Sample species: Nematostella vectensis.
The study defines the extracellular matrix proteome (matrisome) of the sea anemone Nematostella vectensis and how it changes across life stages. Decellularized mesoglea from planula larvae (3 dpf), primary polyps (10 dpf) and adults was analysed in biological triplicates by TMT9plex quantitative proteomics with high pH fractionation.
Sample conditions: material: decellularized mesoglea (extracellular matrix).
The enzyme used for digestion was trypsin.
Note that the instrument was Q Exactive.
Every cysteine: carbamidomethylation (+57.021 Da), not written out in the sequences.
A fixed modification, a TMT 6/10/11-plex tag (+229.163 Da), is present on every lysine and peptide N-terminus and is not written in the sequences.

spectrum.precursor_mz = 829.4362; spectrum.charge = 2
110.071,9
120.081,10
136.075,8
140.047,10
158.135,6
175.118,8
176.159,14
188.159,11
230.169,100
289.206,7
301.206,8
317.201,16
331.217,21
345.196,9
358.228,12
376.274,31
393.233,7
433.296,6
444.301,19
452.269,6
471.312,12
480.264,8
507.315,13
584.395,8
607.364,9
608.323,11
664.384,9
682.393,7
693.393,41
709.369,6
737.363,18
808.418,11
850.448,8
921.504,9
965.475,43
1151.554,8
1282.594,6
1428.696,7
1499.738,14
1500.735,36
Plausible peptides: {"SYQELDWMK": "very high"}
PTMs: only the fixed ones
Molecular formula: C70[13C]8H118N14[15N]2O21S
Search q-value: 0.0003
Precursor neutral mass: 1656.858 Da
Peak identities:
136.075: imm. Y
230.169: intact tag
289.206: a1
317.201: b1
376.274: y1
452.269: a2
480.264: b2
507.315: y2
608.323: b3
693.393: y3
709.369: a4
737.363: b4
808.418: y4
850.448: b5
921.504: y5
965.475: b6
1151.554: b7
1282.594: b8